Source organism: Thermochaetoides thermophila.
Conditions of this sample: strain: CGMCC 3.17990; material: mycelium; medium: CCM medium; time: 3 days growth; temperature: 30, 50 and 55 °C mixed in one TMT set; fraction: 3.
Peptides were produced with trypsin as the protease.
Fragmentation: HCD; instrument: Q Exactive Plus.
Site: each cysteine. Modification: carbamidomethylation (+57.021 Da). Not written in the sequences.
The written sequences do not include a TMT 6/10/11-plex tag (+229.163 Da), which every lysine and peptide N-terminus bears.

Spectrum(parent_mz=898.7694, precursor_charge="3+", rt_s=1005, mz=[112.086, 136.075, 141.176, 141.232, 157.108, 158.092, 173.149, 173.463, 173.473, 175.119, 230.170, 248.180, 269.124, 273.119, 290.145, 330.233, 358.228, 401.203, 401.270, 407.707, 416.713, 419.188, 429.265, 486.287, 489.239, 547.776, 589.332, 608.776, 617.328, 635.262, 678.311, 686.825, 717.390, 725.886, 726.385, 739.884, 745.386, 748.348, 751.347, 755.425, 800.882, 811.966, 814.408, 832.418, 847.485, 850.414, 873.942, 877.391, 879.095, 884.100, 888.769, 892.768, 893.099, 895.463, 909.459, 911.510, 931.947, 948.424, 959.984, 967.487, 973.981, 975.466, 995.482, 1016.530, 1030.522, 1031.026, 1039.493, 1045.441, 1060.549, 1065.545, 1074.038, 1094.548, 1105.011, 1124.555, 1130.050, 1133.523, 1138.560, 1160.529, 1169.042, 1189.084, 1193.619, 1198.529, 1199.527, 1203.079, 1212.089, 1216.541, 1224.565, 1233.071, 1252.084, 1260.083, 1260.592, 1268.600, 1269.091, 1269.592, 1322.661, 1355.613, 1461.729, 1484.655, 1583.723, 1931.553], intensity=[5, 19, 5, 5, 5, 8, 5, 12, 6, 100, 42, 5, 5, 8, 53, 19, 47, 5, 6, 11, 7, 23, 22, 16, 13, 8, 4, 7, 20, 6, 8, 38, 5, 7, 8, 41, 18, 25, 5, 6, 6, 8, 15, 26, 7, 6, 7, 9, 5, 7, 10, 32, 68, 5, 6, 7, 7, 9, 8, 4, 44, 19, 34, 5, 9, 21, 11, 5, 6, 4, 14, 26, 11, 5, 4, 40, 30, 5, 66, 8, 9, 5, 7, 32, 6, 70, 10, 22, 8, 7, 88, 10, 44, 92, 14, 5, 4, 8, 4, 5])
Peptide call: QAGMQSYVVERPGNAELSEEDR
Reliability: 99%
PTMs: only the fixed ones
Elemental formula: C109[13C]4H181N32[15N]O41S
Error: -2.0 ppm
Cleavages seen: 19 of 21
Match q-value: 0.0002
From protein: Enolase-phosphatase E1 (UTR4, G0S509)
Residues: 201-222
Protein's organism: Chaetomium thermophilum
Order taken from the database: P12-N14
Marked peaks:
| m/z | ion |
|---|---|
| 112.086 | imm(R-NH3) |
| 136.075 | imm(Y) |
| 157.108 | y1-H2O |
| 158.092 | y1-NH3 |
| 175.119 | y1 |
| 230.170 | whole tag |
| 269.124 | internal PGN |
| 273.119 | y2-NH3 |
| 290.145 | y2 |
| 330.233 | a1 |
| 358.228 | b1 |
| 401.203 | internal AELS |
| 401.270 | a2 |
| 419.188 | y3 |
| 429.265 | b2 |
| 486.287 | b3 |
| 589.332 | a4 |
| 608.776 | y11 2+ |
| 617.328 | b4 |
| 635.262 | y5 |
| 678.311 | y12-NH3 2+ |
| 686.825 | y12 2+ |
| 717.390 | a5 |
| 739.884 | b11 2+ |
| 745.386 | b5 |
| 748.348 | y6 |
| 751.347 | y13 2+ |
| 800.882 | y14 2+ |
| 814.408 | b6-H2O |
| 832.418 | b6 |
| 850.414 | y15 2+ |
| 873.942 | b14 2+ |
| 877.391 | y7 |
| 892.768 | precursor-H2O 3+ |
| 893.099 | precursor-NH3 3+ |
| 909.459 | b15 2+ |
| 931.947 | y16 2+ |
| 948.424 | y8 |
| 967.487 | a7 |
| 973.981 | b16 2+ |
| 975.466 | y17 2+ |
| 995.482 | b7 |
| 1030.522 | b17 2+ |
| 1031.026 | b17 2+ 13C |
| 1039.493 | y18 2+ |
| 1045.441 | y9-NH3 |
| 1074.038 | b18 2+ |
| 1094.548 | b8 |
| 1105.011 | y19 2+ |
| 1130.050 | b19-NH3 2+ |
| 1133.523 | y20 2+ |
| 1138.560 | b19 2+ |
| 1160.529 | y21-NH3 2+ |
| 1169.042 | y21 2+ |
| 1193.619 | b9 |
| 1198.529 | y11-H2O |
| 1199.527 | y11-H2O 13C |
| 1203.079 | b20 2+ |
| 1216.541 | y11 |
| 1252.084 | b21-NH3 2+ |
| 1260.592 | b21 2+ |
| 1322.661 | b10 |
| 1355.613 | y12-NH3 |
| 1461.729 | b11-NH3 |
| 1484.655 | y13-NH3 |
| 1583.723 | y14-NH3 |